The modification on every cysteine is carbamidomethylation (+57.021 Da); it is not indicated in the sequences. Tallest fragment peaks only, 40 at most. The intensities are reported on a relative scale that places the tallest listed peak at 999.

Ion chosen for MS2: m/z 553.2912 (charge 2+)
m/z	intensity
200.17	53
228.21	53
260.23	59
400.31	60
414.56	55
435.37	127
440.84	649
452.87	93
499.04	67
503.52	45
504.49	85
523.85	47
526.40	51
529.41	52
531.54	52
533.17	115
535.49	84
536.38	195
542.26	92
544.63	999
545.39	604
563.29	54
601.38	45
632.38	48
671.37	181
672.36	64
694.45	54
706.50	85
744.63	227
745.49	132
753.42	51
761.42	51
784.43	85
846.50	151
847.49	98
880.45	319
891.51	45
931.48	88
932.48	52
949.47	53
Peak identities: [(400.31, "b3"), (435.37, "y3"), (542.26, "b5"), (544.63, "precursor-18^2"), (671.37, "b6"), (672.36, "b6 iso1"), (706.50, "y6"), (784.43, "b7"), (931.48, "b8"), (949.47, "y8")]
Call: RNEAAELFR
Probability: 0.99
Monoisotopic mass: 1104.5676 Da | Matched intensity: 33% | Cleavages seen: 6 of 8 | Neutral mass: 1104.568 Da

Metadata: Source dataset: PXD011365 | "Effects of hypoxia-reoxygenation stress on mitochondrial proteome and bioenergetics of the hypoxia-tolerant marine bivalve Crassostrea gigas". The sample originates from Magallana gigas. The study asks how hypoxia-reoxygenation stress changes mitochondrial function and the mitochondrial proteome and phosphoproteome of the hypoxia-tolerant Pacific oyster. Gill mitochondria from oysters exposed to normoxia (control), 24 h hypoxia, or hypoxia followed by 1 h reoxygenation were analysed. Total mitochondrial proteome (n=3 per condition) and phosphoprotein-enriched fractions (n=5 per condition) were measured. The sample: material: gill mitochondria; extract: phosphoprotein-enriched mitochondrial proteins. The enzyme used for digestion was trypsin. Low-resolution MS/MS; allow 0.5 m/z on fragment masses.